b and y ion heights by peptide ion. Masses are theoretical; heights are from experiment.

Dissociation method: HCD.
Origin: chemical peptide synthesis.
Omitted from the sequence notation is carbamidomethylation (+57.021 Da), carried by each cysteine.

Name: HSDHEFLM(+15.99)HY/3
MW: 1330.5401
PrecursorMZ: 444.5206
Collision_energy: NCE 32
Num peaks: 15
182.081 66 y1
225.098 100 b2
239.096 35 b4++
303.617 43 b5++
319.140 59 y2
340.125 29 b3
377.151 33 b6++
433.693 15 b7++
466.175 10 y3
477.184 43 b4
579.260 13 y4
606.227 27 b5
726.328 9 y5
753.295 12 b6
866.379 5 b7

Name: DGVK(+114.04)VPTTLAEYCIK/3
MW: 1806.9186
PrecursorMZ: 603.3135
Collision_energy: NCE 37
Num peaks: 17
147.113 18 y1
173.056 11 b2
260.197 20 y2
272.124 15 b3
420.228 47 y3
514.262 24 b4
583.291 61 y4
613.330 53 b5
710.383 3 b6
712.333 51 y5
783.371 100 y6
811.431 5 b7
896.455 25 y7
912.479 16 b8
997.502 18 y8
1098.550 4 y9
1195.603 13 y10

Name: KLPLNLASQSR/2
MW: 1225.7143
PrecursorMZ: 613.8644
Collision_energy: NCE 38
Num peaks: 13
175.119 8 y1
242.186 6 b2
262.151 2 y2
390.210 1 y3
477.242 15 y4
493.275 13 y9++
548.279 34 y5
549.817 2 y10++
661.363 20 y6
775.406 69 y7
888.490 28 y8
985.543 100 y9
1098.627 8 y10

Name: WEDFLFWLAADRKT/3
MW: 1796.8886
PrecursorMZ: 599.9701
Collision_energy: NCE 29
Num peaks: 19
120.066 13 y1
316.129 10 b2
331.185 16 y6++
387.727 13 y7++
404.262 13 y3
480.767 12 y8++
519.289 12 y4
554.301 20 y9++
590.326 41 y5
610.843 13 y10++
661.363 100 y6
684.377 18 y11++
691.309 6 b5
741.891 57 y12++
774.447 57 y7
806.412 55 y13++
838.377 16 b6
960.526 28 y8
1107.595 16 y9

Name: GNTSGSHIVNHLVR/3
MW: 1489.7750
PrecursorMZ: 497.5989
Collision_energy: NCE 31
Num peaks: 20
172.072 47 b2
175.119 25 y1
262.669 16 y4++
273.119 11 b3
274.187 21 y2
319.690 6 y5++
360.151 3 b4
369.224 8 y6++
387.271 28 y3
425.767 16 y7++
494.296 49 y8++
524.330 24 y4
537.812 21 y9++
566.323 67 y10++
609.839 100 y11++
638.373 60 y5
660.363 77 y12++
737.442 96 y6
850.526 57 y7
987.585 5 y8

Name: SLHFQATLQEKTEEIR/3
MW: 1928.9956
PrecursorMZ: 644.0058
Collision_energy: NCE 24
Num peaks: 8
288.203 33 y2
338.182 50 b3
647.336 33 y5
659.354 17 y11++
723.383 33 y12++
796.918 100 y13++
821.907 33 b14++
865.447 33 y14++

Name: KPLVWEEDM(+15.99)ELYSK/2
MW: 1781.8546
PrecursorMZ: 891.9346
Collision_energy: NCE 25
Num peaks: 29
147.113 16 y1
226.155 29 b2
234.145 48 y2
339.239 19 b3
397.208 45 y3
438.307 85 b4
510.292 19 y4
624.387 31 b5
637.292 23 b10++
693.834 10 b11++
722.819 5 y11++
753.429 13 b6
775.366 6 b12++
786.370 26 y6
818.882 17 b13++
827.887 63 y13++
882.472 5 b7
901.397 15 y7
997.499 24 b8
1030.440 18 y8
1159.482 32 y9
1273.577 14 b10
1345.562 100 y10
1386.661 29 b11
1444.630 25 y11
1549.724 31 b12
1557.714 27 y12
1636.756 12 b13
1654.767 25 y13